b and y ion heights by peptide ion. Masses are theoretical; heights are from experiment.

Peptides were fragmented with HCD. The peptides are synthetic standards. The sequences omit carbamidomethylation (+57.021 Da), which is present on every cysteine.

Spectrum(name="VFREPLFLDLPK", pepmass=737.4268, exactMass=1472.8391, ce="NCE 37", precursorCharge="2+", mz=[147.113,244.166,247.144,357.250,371.716,403.245,445.250,472.277,532.288,559.306,629.341,742.425,889.493,942.566,1002.577,1117.604,1230.688], intensity=[19,77,2,7,1,7,2,2,8,1,2,14,13,1,3,100,8], annotation=["y1+","y2+","b2+","y3+","b6++","b3+","b7++","y4+","b4+","b9++","b5+","b6+","b7+","y8+","b8+","b9+","b10+"])

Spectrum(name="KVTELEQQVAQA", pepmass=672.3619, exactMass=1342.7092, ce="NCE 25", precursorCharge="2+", mz=[218.114,228.171,289.151,329.218,388.219,414.727,458.261,478.756,516.278,528.290,563.809,571.345,627.838,644.336,700.388,773.379,828.446,886.463,956.505,1055.573,1126.610], intensity=[73,4,50,9,9,7,10,49,7,53,40,26,19,9,29,4,30,3,74,98,100], annotation=["y2+","b2+","y3+","b3+","y4+","b7++","b4+","b8++","y5+","b9++","b10++","b5+","b11++","y6+","b6+","y7+","b7+","y8+","b8+","b9+","b10+"])

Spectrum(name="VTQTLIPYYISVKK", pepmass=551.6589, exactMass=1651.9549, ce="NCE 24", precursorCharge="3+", mz=[147.113,201.123,275.208,287.700,329.182,369.231,374.276,430.230,461.308,499.289,543.314,555.832,574.392,612.374,656.398,662.897,726.927,737.456,753.451,777.451,900.519,916.514,997.572,1110.656,1223.740,1324.787], intensity=[4,44,3,3,2,4,2,7,12,92,12,25,14,12,9,48,64,18,2,42,8,2,100,9,4,2], annotation=["y1+","b2+","y2+","y5++","b3+","y6++","y3+","b4+","y4+","y8++","b5+","y9++","y5+","y10++","b6+","y11++","y12++","y6+","b7+","y13++","y7+","b8+","y8+","y9+","y10+","y11+"])

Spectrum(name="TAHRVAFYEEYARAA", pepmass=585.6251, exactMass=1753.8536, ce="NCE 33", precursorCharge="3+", mz=[161.092,173.092,233.630,276.150,283.164,310.151,317.193,318.682,388.230,392.217,466.252,473.748,538.270,551.294,565.320,602.791,636.358,680.336,684.323,723.362,783.426,791.892,809.379,827.410,946.489,972.442,1075.532,1119.510,1190.548,1204.575,1289.616], intensity=[8,14,8,7,9,5,13,53,43,42,12,18,20,83,7,8,40,100,2,15,68,54,76,10,13,27,5,9,3,4,2], annotation=["y2+","b2+","b4++","y5++","b5++","b3+","y3+","b6++","y4+","b7++","b4+","b8++","b9++","y5+","b5+","b10++","b6+","y6+","b11++","y12++","b7+","y13++","y7+","y14++","b8+","y8+","b9+","y9+","y10+","b10+","y11+"])

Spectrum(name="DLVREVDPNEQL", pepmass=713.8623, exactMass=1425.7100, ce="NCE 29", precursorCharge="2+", mz=[132.102,229.118,260.160,328.187,389.203,414.217,462.743,484.288,519.764,584.286,600.299,613.330,648.315,712.399,715.326,827.426,924.479,1038.521,1099.538,1167.564,1295.623], intensity=[4,8,15,2,2,2,4,4,5,15,15,6,2,34,5,100,4,18,2,24,2], annotation=["y1+","b2+","y2+","b3+","y3+","b7++","b8++","b4+","b9++","b10++","y5+","b5+","b11++","b6+","y6+","b7+","b8+","b9+","y9+","b10+","b11+"])

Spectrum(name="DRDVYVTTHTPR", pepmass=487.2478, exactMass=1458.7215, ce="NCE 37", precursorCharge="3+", mz=[175.119,255.643,272.135,272.172,306.167,356.690,373.219,387.162,406.225,425.209,486.231,487.756,510.278,611.326,649.294,712.374,748.362,811.442,849.410,950.458], intensity=[18,21,6,27,9,5,35,23,1,1,57,1,44,35,100,41,27,7,6,6], annotation=["y1+","y4++","b2+","y2+","y5++","y6++","y3+","b3+","y7++","b7++","b4+","y8++","y4+","y5+","b5+","y6+","b6+","y7+","b7+","b8+"])

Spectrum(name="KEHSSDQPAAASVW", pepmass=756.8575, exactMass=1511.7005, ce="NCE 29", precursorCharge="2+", mz=[205.097,258.145,304.166,391.198,395.204,406.680,455.207,462.235,482.236,490.725,526.244,561.762,569.268,605.278,654.813,684.295,701.362,812.353,909.406,980.443,1051.480,1122.517,1209.549,1308.618], intensity=[61,4,38,3,7,6,13,4,7,64,100,74,1,67,20,14,13,45,3,25,23,28,22,13], annotation=["y1+","b2+","y2+","y3+","b3+","b7++","b8++","y4+","b4+","b9++","b10++","b11++","b5+","b12++","b13++","b6+","y7+","b7+","b8+","b9+","b10+","b11+","b12+","b13+"])

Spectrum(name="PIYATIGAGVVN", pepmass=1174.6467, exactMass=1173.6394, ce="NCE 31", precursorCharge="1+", mz=[211.144,232.129,374.207,445.245,516.278,546.292,629.362,659.376,716.398,730.409,787.435,844.456,943.525], intensity=[55,12,78,90,14,100,18,20,27,6,22,41,14], annotation=["b2+","y2+","b3+","b4+","y6+","b5+","y7+","b6+","b7+","y8+","b8+","b9+","b10+"])